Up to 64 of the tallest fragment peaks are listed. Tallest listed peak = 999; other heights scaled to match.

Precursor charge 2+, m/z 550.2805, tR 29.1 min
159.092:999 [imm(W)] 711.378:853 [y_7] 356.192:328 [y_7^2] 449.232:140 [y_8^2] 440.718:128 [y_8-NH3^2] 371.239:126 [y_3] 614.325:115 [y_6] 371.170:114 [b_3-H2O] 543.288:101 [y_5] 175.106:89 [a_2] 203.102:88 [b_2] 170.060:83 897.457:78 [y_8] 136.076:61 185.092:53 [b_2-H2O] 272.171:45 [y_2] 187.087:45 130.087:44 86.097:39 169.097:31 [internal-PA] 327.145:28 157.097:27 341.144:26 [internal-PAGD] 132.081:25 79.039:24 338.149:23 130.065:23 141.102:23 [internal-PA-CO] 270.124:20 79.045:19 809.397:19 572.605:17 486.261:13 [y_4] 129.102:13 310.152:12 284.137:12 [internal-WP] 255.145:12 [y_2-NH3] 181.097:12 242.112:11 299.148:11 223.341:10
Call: TTWPAGDVPR
Probability correct: 0.99
Other candidates: none
Modifications: none
Matched intensity: 86%
Bond coverage: 7 of 9
Protein match: Fatty acid synthase (PSYICH_LOCUS15116, A0A9P0DBQ1)
Residues the ladder does not order: P9-R10

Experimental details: The sample derives from Psylliodes chrysocephalus. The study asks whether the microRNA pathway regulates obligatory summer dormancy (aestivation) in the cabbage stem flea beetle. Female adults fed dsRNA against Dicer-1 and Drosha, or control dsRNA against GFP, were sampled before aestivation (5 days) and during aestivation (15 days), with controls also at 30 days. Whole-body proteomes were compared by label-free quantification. Protease: trypsin. MS instrument: Q Exactive | fragmentation: HCD.